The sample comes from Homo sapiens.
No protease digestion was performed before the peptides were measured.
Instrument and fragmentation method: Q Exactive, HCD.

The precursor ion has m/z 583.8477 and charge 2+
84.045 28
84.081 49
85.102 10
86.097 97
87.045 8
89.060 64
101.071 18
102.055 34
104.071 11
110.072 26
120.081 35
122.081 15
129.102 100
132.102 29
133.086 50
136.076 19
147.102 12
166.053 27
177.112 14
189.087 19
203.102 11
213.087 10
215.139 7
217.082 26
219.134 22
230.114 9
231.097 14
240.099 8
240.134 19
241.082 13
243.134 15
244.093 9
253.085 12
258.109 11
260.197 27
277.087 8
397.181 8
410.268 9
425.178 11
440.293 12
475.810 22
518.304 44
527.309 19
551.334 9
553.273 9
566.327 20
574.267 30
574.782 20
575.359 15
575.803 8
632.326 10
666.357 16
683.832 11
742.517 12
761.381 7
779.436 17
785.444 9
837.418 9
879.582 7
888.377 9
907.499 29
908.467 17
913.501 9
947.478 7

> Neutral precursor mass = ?
1165.681 Da [(m/z − 1.00728) × 2].

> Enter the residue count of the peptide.
Residues: 10.

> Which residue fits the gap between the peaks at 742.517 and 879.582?
The step is 137.065; histidine (H) has residue mass 137.059 and matches it.

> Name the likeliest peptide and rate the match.
SEAHKLLQKL [0.99]

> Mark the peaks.
84.045 -> E-H2O immonium, 84.081 -> K-NH3 immonium, 86.097 -> L/I immonium, 101.071 -> Q immonium, 102.055 -> E immonium, 110.072 -> H immonium, 132.102 -> y1+, 189.087 -> a2+, 217.082 -> b2+, 260.197 -> y2+, 397.181 -> a4+, 425.178 -> b4+, 440.293 -> y7++, 475.810 -> y8++, 518.304 -> b9++, 553.273 -> b5+, 666.357 -> b6+, 742.517 -> y6+, 779.436 -> b7+, 879.582 -> y7+, 907.499 -> b8+